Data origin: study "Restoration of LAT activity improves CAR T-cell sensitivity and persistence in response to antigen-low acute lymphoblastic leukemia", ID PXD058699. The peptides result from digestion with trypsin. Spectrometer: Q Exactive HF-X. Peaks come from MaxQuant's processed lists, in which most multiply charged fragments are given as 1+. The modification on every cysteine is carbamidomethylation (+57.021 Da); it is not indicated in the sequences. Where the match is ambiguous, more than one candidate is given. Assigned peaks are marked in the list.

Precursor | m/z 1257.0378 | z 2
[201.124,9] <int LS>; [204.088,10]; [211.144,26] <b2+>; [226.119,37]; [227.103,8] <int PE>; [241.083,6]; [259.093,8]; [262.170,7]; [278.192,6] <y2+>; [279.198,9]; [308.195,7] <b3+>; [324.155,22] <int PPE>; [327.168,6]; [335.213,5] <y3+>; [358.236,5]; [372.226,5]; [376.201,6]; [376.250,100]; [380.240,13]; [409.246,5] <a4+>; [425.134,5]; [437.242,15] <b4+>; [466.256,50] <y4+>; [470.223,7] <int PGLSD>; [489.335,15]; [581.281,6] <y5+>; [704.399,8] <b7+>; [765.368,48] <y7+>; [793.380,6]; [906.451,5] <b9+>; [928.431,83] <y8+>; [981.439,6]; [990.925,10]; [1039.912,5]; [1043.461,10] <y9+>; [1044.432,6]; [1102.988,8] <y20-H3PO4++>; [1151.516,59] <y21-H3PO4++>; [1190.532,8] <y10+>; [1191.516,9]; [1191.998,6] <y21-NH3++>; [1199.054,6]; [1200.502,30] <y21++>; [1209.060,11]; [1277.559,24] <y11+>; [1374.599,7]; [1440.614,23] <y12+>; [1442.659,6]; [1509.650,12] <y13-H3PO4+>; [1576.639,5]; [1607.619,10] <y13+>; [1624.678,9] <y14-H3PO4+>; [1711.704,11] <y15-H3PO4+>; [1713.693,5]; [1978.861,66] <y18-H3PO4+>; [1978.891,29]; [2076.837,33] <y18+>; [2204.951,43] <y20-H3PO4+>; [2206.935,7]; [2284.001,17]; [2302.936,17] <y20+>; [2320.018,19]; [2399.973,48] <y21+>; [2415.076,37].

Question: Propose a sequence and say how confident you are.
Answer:
1) LPPEPGLSDS(ph)YSFDYPSDMGPR(+6), 99%